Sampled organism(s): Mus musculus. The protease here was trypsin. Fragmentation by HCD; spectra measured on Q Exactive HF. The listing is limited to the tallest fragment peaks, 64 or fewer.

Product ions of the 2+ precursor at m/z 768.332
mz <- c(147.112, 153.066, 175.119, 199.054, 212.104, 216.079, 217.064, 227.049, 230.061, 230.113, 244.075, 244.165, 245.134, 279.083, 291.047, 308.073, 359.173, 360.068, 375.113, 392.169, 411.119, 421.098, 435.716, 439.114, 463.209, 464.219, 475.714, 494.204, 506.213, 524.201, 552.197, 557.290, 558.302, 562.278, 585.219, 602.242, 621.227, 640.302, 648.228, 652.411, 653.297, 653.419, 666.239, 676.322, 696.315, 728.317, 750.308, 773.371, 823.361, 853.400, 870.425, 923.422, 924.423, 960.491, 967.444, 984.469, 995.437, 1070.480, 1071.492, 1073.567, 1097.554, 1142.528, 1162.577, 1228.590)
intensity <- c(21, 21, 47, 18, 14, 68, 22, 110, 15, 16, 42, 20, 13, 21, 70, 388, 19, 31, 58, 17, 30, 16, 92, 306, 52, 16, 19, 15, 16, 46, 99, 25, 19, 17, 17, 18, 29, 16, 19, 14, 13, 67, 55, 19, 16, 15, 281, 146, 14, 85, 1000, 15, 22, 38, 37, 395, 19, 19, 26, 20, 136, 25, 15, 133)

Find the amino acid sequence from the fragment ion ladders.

Taking the precursor at m/z 768.332 with its charge of 2+, we get a neutral mass of 1534.649 Da.

The y ladder begins at 19.018 (water plus a proton) and is read from the C-terminus:
y1 175.119: +156.101 = R
y3 463.209: +288.090 = a gap, perhaps C(+57.02) + Q
y4 562.278: +99.069 = V
y5 676.322: +114.044 = N
y6 773.371: +97.049 = P
y7 870.425: +97.054 = P
y8 984.469: +114.044 = N
y9 1097.554: +113.085 = L/I
y10 1228.590: +131.036 = M
Last y ion to MH+: 307.07 = a gap, perhaps C(+57.02) + M(+15.99)

Beginning at a proton (1.007), read the b ions from the N-terminus:
b2 308.073: +307.066 = a gap, perhaps C(+57.02) + M(+15.99)
b3 439.114: +131.041 = M
b4 552.197: +113.083 = L/I
b5 666.239: +114.042 = N

From these steps alone: [307.066]MLNPPNV[288.090]R. Each L may be isoleucine.

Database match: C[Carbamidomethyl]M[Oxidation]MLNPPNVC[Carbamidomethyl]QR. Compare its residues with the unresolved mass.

Gap 307.066 -> C[Carbamidomethyl]M[Oxidation] (307.066)
Gap 288.090 -> C[Carbamidomethyl]Q (288.089)
Total: 1534.651 Da calculated, 1534.649 Da from the precursor.

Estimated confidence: 99%
Fragment matches:
175.119 → y1+
212.104 → int. NP
244.075 → b2-CH4SO+
245.134 → int. ML
279.083 → int. M[Oxidation]M
308.073 → b2+
359.173 → int. MLN
375.113 → b3-CH4SO+
392.169 → int. M[Oxidation]ML
411.119 → a3+
421.098 → b3-H2O+
435.716 → y7++
439.114 → b3+
463.209 → y3+
506.213 → int. M[Oxidation]MLN
524.201 → a4+
552.197 → b4+
562.278 → y4+
602.242 → b5-CH4SO+
648.228 → b5-H2O+
666.239 → b5+
676.322 → y5+
696.315 → int. PPNVC[Carbamidomethyl]Q
773.371 → y6+
853.400 → y7-NH3+
870.425 → y7+
967.444 → y8-NH3+
984.469 → y8+
1097.554 → y9+
1228.590 → y10+